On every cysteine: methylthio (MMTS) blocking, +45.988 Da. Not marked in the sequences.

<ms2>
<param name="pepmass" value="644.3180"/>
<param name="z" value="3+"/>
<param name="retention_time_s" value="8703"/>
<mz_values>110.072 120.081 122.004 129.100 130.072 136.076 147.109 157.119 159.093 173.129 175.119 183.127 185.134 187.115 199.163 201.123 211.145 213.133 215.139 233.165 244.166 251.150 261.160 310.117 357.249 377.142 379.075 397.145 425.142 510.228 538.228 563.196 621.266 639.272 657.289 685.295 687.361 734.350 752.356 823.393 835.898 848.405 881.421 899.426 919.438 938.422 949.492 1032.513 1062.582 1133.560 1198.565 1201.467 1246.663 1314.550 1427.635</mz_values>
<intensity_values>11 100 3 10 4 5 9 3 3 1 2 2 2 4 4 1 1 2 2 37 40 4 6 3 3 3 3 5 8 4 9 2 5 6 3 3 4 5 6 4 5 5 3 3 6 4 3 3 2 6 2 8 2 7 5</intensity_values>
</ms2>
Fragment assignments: 120.08 = F immonium, 244.17 = y(2), 233.17 = a(2), 110.07 = H immonium, 425.14 = int DGDH, 919.44 = y(8), 261.16 = b(2), 1133.56 = y(10), 848.41 = y(7), 835.90 = y(15)^2, 251.15 = int HL, 357.25 = y(3), 881.42 = b(8)-H2O, 379.08 = int DCN, 310.12 = int GDH, 1032.51 = y(9), 685.30 = b(6), 899.43 = b(8), 1198.57 = b(11), 1246.66 = y(11), 215.14 = int LT, 211.15 = int LP
Peptide: FLDGDHLTLADCNLLPK (0.99)
Modifications: only the fixed ones; Mass error: -0.4 ppm; Explained intensity: 65%; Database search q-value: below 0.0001

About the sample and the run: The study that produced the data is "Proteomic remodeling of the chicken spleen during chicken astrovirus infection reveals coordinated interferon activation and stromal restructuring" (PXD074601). Species sampled: Gallus gallus. Peptides were generated by digestion with trypsin. The data come from Q Exactive.